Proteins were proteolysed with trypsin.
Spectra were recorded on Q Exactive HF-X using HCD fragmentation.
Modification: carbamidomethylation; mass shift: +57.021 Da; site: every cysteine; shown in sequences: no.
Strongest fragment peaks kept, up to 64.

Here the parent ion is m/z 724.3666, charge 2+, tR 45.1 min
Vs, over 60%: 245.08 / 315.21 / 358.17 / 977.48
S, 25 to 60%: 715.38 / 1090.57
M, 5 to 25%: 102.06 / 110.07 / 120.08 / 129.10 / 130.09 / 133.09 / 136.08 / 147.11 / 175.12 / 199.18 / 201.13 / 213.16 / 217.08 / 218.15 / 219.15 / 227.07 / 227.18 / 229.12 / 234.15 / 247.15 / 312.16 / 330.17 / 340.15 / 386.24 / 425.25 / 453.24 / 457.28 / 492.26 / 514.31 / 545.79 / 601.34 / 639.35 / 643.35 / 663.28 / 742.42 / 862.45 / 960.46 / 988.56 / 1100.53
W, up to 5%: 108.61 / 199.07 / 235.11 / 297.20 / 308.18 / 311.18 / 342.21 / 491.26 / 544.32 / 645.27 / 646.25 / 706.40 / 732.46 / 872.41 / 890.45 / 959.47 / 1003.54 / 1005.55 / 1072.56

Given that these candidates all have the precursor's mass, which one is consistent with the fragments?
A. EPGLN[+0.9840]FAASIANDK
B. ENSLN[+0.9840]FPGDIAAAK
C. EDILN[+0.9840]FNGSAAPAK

Candidate C, EDILN[+0.9840]FNGSAAPAK. Matched b and y ions by option: 1 for A, 3 for B and 14 for C.

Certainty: 99%
Ion assignments:
  102.06 a1
  120.08 imm. F
  129.10 y1-18
  130.09 y1-17
  147.11 y1
  199.18 internal IL-28
  201.13 y2-17
  217.08 a2
  218.15 y2
  227.07 b2-18
  227.18 internal IL
  229.12 internal DI
  245.08 b2
  297.20 y3-18
  311.18 internal AAPA
  315.21 y3
  330.17 a3
  340.15 b3-18
  342.21 internal DIL
  358.17 b3
  386.24 y4
  453.24 b4-18
  457.28 y5
  544.32 y6
  545.79 y11(2+)
  601.34 y7
  715.38 y8
  862.45 y9
  959.47 y10-18
  960.46 y10-17
  977.48 y10
  1072.56 y11-18
  1090.57 y11